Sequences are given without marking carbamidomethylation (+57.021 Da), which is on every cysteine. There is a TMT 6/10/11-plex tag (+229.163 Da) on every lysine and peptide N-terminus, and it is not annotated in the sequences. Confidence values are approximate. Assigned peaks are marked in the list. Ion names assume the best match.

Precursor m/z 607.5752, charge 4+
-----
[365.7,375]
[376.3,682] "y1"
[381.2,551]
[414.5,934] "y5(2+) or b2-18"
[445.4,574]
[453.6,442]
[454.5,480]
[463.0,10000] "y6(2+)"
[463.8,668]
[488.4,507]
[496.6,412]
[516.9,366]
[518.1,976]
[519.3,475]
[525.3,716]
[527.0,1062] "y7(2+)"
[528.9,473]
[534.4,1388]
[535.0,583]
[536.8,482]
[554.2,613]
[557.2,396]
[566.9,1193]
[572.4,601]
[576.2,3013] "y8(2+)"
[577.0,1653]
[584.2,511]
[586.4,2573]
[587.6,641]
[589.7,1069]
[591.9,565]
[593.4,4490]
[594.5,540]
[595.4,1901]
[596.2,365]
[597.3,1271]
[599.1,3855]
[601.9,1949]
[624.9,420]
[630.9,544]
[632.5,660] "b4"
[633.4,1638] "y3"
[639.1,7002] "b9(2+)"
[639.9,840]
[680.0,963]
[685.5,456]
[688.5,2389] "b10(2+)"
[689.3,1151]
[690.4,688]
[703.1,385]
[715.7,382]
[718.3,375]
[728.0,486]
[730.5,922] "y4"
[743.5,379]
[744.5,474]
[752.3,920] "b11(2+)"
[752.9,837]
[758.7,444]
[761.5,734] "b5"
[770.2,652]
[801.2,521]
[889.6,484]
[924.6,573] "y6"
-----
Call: TTSLEQCNIVQPPPPCK, 99%
Mods: only the fixed ones | Formula: C99[13C]8H177N25[15N]2O32S2 | Mass error: +0.6 ppm | Bonds covered: 8 of 16 | Source protein: Zinc finger protein Rlf (RLF, Q13129) | Protein positions: 1680-1696 | Measured neutral mass: 2426.272 Da

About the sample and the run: The analysed material came from Homo sapiens. The protein sample was treated with trypsin for digestion. Precursors were fragmented using CID; instrument: Orbitrap Fusion Lumos. Fragment m/z values are accurate only to about 0.5.